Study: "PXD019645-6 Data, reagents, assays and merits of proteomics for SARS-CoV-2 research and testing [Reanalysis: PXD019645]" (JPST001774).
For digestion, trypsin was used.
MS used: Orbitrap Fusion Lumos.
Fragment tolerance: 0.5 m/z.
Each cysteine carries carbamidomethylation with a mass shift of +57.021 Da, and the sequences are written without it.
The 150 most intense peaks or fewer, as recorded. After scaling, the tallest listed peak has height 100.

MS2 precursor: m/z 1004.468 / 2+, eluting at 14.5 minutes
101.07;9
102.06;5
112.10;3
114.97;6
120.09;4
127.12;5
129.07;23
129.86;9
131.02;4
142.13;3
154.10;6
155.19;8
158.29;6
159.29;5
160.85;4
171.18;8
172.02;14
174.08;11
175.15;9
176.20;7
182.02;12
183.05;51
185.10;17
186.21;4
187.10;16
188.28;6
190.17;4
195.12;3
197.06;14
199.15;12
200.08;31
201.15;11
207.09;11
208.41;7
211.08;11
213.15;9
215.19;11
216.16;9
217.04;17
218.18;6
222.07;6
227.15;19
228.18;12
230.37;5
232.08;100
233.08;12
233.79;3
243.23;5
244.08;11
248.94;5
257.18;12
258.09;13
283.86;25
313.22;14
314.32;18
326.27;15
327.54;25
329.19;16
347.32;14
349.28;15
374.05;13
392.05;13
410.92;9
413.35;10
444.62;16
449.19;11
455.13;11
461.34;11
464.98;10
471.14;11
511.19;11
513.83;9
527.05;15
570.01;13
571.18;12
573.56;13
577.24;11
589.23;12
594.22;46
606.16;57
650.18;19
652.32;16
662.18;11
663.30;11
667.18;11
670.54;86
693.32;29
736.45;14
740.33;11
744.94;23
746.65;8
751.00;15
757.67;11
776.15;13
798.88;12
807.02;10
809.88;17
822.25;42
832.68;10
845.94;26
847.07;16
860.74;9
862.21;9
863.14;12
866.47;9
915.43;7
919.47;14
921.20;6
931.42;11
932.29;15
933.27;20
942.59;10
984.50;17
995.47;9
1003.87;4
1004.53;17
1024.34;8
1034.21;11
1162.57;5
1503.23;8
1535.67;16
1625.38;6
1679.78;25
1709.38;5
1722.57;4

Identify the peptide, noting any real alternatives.
QAEGPESFQLVEVAMGCR, high

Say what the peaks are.
y(1) 175.15, y(3) 392.05, y(5) 594.22, y(6) 693.32, y(7) 822.25, y(10) 1162.57, y(15) 1679.78, b(2) 200.08, b(3) 329.19, y(3)-18 374.05, y(5)-17 577.24, b(2)-18 182.02, b(2)-17 183.05, a(1) 101.07, a(2) 172.02, a(5) 455.13, p-18(2+) 995.47, immonium F 120.09

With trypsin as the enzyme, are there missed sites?
Zero.